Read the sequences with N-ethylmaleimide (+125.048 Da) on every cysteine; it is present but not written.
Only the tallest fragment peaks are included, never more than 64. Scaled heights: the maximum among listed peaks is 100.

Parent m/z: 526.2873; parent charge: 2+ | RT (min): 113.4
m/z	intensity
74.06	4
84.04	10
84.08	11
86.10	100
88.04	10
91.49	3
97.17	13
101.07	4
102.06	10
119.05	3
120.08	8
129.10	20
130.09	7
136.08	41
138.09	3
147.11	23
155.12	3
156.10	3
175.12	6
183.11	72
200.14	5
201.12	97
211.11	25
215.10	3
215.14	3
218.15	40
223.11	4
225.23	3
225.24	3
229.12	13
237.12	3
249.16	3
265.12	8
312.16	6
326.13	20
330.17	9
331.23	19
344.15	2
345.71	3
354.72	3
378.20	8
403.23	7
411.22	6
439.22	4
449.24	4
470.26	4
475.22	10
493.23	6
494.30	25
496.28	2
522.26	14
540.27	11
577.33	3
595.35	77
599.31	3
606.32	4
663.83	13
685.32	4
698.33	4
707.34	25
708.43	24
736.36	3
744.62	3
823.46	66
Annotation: 147.11 -> y1 +K; 218.15 -> y2 +A; 331.23 -> y3 +I; 494.30 -> y4 +Y; 595.35 -> y5 +T; 708.43 -> y6 +L; 354.72 -> y6++; 823.46 -> y7 +D; 229.12 -> b2 +EV; 344.15 -> b3 +D; 129.10 -> y1-H2O; 130.09 -> y1-NH3; 200.14 -> y2-H2O; 577.33 -> y5-H2O; 345.71 -> y6-H2O++; 403.23 -> y7-H2O++; 211.11 -> b2-H2O; 326.13 -> b3-H2O; 439.22 -> b4-H2O; 540.27 -> b5-H2O; 102.06 -> a1; 201.12 -> a2; 215.10 -> internal-VD; 215.14 -> internal-LT; 237.12 -> internal-TY-CO; 265.12 -> internal-TY; 312.16 -> internal-DLT-H2O; 330.17 -> internal-DLT; 378.20 -> internal-LTY; 449.24 -> internal-TYIA; 493.23 -> internal-DLTY; 74.06 -> T immonium; 84.04 -> E-H2O immonium; 84.08 -> K-NH3 immonium; 86.10 -> L/I immonium; 88.04 -> D immonium; 136.08 -> Y immonium
Leading candidate: EVDLTYIAK 99%
Elemental formula: C48H78N10O16
Monoisotopic mass: 1050.5597 Da
Share of listed intensity explained: 76%
Cleavages seen: 7 of 8
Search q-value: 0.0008
Measured neutral mass: 1050.560 Da

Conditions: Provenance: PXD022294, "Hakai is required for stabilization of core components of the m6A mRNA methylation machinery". Organism: Drosophila melanogaster. Experimental condition: strain: S2R+; material: cells; genotype: control knockdown (lacZ dsRNA). Digestion enzyme: trypsin. Acquisition: HCD on Q Exactive Plus.